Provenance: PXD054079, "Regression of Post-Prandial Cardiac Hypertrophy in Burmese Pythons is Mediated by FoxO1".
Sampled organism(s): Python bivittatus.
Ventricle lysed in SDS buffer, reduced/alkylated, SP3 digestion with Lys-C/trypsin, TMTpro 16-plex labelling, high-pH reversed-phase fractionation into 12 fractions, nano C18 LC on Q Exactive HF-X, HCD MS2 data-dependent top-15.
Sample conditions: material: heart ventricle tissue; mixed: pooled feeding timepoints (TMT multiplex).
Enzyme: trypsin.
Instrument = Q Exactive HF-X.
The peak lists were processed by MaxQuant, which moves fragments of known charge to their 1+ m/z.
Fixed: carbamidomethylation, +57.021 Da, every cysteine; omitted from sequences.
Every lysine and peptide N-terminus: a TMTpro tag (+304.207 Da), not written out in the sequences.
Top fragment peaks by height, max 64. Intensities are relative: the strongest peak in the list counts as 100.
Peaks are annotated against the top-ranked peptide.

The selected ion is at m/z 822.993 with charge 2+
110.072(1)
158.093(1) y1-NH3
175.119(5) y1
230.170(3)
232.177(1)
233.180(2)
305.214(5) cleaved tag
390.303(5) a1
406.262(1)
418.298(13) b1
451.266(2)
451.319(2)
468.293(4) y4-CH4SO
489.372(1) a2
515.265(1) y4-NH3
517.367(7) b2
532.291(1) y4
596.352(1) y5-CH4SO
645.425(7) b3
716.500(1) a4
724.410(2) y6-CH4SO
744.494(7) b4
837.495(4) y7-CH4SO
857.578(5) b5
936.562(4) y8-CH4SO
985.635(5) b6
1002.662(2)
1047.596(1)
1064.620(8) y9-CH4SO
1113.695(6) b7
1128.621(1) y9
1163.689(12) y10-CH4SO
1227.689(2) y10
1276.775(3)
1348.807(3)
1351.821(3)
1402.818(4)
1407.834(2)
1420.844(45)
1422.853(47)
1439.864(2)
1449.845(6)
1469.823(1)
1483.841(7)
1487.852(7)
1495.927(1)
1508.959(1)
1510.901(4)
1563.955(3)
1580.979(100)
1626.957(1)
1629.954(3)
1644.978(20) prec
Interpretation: LVQVLQQPLM[Oxidation]R 99%
Modifications: oxidation on M10 | Intensity explained: 34% | Backbone bonds with an ion: 8 of 10 | Protein: Malonyl-CoA decarboxylase, mitochondrial (MLYCD, A0A9F2R1A9) | Species: Python bivittatus | Precursor neutral mass: 1643.971 Da | Order not shown by the fragments: P8-M10